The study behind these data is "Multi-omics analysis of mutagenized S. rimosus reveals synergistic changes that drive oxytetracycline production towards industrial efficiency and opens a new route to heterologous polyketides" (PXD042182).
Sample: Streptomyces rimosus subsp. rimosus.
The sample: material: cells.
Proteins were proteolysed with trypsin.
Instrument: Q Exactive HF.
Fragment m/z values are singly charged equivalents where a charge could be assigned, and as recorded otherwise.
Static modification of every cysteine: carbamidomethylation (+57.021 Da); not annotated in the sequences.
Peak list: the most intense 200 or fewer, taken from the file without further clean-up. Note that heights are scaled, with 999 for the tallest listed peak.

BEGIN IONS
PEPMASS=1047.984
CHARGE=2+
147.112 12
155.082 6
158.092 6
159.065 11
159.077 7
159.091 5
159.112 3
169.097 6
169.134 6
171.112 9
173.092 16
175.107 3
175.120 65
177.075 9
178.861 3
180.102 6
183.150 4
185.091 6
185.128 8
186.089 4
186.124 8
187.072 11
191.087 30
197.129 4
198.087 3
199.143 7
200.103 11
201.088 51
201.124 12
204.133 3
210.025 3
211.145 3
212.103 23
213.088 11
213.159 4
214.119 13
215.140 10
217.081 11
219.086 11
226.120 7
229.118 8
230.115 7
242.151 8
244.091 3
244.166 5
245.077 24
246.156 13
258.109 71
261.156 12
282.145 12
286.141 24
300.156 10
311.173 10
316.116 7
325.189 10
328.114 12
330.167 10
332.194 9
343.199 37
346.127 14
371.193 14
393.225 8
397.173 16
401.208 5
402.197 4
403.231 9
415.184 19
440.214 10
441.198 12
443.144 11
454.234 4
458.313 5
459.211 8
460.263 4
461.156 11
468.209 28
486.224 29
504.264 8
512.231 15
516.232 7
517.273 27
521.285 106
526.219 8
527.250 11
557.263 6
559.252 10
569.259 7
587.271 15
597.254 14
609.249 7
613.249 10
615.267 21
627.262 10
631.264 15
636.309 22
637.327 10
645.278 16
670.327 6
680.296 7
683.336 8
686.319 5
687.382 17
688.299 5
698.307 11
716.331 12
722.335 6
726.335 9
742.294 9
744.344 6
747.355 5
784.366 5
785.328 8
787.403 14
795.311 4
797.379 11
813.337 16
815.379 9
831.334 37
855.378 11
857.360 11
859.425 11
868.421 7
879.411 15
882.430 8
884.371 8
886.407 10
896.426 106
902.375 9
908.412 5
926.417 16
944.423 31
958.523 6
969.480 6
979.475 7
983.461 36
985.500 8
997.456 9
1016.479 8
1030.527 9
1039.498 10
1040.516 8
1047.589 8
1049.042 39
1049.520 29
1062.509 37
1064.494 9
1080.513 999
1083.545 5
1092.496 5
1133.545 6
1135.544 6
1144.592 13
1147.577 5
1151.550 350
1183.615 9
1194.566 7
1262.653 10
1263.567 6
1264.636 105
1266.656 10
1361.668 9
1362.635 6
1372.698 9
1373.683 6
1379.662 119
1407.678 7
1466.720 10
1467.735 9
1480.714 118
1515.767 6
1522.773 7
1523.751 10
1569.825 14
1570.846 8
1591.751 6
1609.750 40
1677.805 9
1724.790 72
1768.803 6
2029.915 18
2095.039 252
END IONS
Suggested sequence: AEGLDETDLAPSPYDQFAR
Probability correct: 99%
PTMs: none; Elemental formula: C91H135N23O34; Calculated monoisotopic mass: 2093.9542 Da; Matched intensity: 68%; From protein: Pyridoxine/pyridoxamine 5'-phosphate oxidase (pdxH1, A0ABY3Z0I4); Position in protein: 29-47; Protein's organism: Streptomyces rimosus; Precursor neutral mass: 2093.953 Da; Residues the ladder does not order: A1-E2, P13-Y14
Fragment matches: 158.092 (y1-NH3); 159.077 (internal EG-CO); 169.097 (internal AP); 171.112 (internal GL); 173.092 (a2); 175.120 (y1); 185.091 (internal PS); 185.128 (internal LA); 187.072 (internal EG); 201.088 (b2); 201.124 (internal LD-CO); 217.081 (internal TD); 229.118 (internal LD); 230.115 (a3); 244.091 (internal DQ); 245.077 (internal DE); 246.156 (y2); 258.109 (b3); 282.145 (internal PSP); 286.141 (internal GLD); 300.156 (internal EGL); 328.114 (internal DET-H2O); 330.167 (internal TDL); 343.199 (a4); 346.127 (internal DET); 371.193 (b4); 393.225 (y3); 415.184 (internal EGLD); 459.211 (internal LDET); 461.156 (internal DETD); 468.209 (b5-H2O); 486.224 (b5); 521.285 (y4); 587.271 (a6); 597.254 (b6-H2O); 615.267 (b6); 636.309 (y5); 688.299 (internal PSPYDQ); 698.307 (b7-H2O); 831.334 (b8); 879.411 (y7-NH3); 896.426 (y7); 926.417 (b9-H2O); 944.423 (b9); 983.461 (y8); 997.456 (b10-H2O); 1062.509 (y9-H2O); 1080.513 (y9); 1133.545 (y10-H2O); 1151.550 (y10); 1264.636 (y11); 1362.635 (y12-NH3); 1379.662 (y12); 1480.714 (y13); 1591.751 (y14-H2O); 1609.750 (y14); 1724.790 (y15)